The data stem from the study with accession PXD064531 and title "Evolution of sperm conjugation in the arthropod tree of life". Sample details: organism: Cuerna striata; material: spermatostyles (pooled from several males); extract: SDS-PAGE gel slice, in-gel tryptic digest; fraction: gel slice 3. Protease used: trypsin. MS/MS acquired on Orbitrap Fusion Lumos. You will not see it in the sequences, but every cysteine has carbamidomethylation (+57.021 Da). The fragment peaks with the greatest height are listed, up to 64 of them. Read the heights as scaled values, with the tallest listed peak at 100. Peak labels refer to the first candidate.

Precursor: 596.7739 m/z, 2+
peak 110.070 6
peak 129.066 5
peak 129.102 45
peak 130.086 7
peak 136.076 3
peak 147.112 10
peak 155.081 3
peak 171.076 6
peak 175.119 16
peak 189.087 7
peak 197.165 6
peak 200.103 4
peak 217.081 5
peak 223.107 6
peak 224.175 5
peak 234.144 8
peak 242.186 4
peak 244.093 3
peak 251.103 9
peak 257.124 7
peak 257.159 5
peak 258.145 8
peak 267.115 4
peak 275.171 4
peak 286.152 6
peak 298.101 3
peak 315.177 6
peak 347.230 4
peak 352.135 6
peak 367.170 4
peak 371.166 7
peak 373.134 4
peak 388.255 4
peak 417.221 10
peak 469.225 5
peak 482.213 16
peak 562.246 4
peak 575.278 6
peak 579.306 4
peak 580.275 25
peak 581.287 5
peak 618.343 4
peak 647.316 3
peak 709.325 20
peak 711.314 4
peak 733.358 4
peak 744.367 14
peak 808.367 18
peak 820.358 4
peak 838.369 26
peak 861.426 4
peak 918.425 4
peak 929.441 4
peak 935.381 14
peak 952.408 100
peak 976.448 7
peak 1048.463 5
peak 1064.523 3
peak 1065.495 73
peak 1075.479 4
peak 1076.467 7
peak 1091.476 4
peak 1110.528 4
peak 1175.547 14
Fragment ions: y1 +K = 147.11 | y4 +GMM[+15.9949] = 482.21 | y7 +SAA = 711.31 | y8 +P = 808.37 | b2 +QA = 200.10 | b3 +G = 257.12 | y1-18 = 129.10 | y1-17 = 130.09 | y7-64 = 647.32 | y8-64 = 744.37 | b4-18 = 367.17
First choice: QAGQPSAAGMM[+15.9949]K (about even); or QAGQPSAAGM[+15.9949]MK (about even)
The doubt is over which residue is modified.
Neutral mass: 1191.533 Da
Probably mixed in: KLNEEYGQGR/2 at m/z 597.30, with y1 = 175.12 | b2 = 242.19 | y4 = 417.22 | y6 = 709.33 | y7 = 838.37 | y8 = 952.41 | y9 = 1065.50